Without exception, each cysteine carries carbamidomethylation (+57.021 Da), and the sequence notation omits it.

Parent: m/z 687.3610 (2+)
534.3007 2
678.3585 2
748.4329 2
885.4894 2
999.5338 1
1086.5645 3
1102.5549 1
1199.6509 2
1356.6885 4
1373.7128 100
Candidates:
1. SSLSNHK(+86.04)YVPR | 40%
Neutral mass: 1372.707 Da
Assigned peaks: {"y(4)": 534.3007, "y(5)": 748.4329, "y(6)": 885.4894, "y(7)": 999.5338, "y(8)": 1086.5645, "y(9)": 1199.6509, "b(9)": 1102.5549, "parent-H2O++": 678.3585, "parent": 1373.7128}

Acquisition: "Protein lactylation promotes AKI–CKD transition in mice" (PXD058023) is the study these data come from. Sample species: Mus musculus. Sample conditions: material: kidney. The peptides come from proteins digested with trypsin. MS/MS acquired on timsTOF Pro. Peaks come from MaxQuant's processed lists, in which most multiply charged fragments are given as 1+.